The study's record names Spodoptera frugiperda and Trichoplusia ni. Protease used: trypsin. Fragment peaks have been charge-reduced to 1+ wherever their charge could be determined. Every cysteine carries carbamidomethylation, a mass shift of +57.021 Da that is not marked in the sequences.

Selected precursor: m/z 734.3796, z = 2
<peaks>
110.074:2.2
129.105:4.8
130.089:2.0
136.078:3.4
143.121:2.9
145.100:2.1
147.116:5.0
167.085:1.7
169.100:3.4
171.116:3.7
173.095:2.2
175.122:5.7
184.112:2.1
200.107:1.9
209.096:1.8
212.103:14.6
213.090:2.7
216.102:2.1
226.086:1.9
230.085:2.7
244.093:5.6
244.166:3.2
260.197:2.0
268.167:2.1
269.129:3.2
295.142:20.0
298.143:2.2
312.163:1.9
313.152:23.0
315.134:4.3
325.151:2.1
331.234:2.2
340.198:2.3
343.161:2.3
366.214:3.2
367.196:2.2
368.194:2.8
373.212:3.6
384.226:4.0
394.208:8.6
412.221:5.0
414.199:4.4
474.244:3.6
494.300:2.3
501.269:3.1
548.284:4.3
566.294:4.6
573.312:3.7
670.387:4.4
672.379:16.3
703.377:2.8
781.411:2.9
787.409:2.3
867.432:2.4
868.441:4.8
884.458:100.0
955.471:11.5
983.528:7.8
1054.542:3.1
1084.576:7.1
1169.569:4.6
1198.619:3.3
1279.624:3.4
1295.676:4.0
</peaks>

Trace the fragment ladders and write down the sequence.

The 2+ precursor at m/z 734.3796 corresponds to a neutral mass of 1466.745 Da.

y series from the C-terminal end, starting value H2O + H+ (19.018):
y1 175.122: +156.104 = R
y 474.244: +299.122 = a stretch of undetermined residues
y 573.312: +99.068 = V
y 672.379: +99.067 = V
y 787.409: +115.030 = D
y 884.458: +97.049 = P
y 983.528: +99.070 = V
y 1084.576: +101.048 = T
y 1198.619: +114.043 = N
y 1295.676: +97.057 = P
What remains between the final y ion and the whole peptide (MH+)? 172.08 = tentatively A + T, order unknown

Together the steps give [172.08]PNTVPDVV[299.122]R, with each open stretch written as its mass.

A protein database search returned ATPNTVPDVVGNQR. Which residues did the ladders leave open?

172.08 = AT (calculated 172.085)
299.122 = GNQ (calculated 299.123)
Calculated mass 1466.748 Da; observed 1466.745 Da.

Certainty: 0.99
Labelled peaks:
175.122: y(1) +R
474.244: y(4) +GNQ
573.312: y(5) +V
672.379: y(6) +V
787.409: y(7) +D
394.208: y(7)++
884.458: y(8) +P
983.528: y(9) +V
1084.576: y(10) +T
1198.619: y(11) +N
1295.676: y(12) +P
173.095: b(2) +AT
867.432: y(8)-NH3
566.294: b(6)-H2O
145.100: a(2)
212.103: internal-PN
295.142: internal-TPN-H2O
313.152: internal-TPN
412.221: internal-PNTV
414.199: internal-TPNT